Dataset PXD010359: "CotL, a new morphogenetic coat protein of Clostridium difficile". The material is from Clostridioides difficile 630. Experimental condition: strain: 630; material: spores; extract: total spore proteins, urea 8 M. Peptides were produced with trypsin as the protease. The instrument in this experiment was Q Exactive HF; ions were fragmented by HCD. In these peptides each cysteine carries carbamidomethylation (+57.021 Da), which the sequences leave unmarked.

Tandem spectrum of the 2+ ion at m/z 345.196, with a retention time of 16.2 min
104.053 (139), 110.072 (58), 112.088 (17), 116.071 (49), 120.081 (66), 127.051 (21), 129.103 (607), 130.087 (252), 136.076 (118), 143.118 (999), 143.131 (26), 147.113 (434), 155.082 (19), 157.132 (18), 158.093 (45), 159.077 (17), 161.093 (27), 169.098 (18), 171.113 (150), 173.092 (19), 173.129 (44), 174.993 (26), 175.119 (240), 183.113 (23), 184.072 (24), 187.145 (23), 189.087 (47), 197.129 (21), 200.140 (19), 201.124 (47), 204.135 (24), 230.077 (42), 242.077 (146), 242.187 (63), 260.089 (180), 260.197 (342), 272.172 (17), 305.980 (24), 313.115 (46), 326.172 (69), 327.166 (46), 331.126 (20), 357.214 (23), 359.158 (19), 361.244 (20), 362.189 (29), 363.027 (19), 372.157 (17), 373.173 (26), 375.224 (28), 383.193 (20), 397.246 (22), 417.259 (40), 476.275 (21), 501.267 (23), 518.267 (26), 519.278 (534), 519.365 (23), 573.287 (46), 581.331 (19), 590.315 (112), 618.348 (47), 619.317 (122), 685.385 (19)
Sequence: AVGSDIK
ID confidence: 0.99
Modifications: none | Formula: C29H52N8O11 | Calculated monoisotopic mass: 688.3756 Da | Backbone bonds with an ion: 5 of 6 | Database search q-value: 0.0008 | Protein match: Elongation factor Ts (tsf, Q185S9) | Location: 268-274
Labelled peaks:
a2: 143.118
y1-H2O: 129.103
y5: 519.278
y1: 147.113
y2: 260.197
y1-NH3: 130.087
int GSD: 260.089
b2: 171.113
int GSD-H2O: 242.077
y2-H2O: 242.187
y6: 618.348
y3: 375.224
int GSDI: 373.173
y3-H2O: 357.214
y5-H2O: 501.267
int VGSD: 359.158
a3: 200.140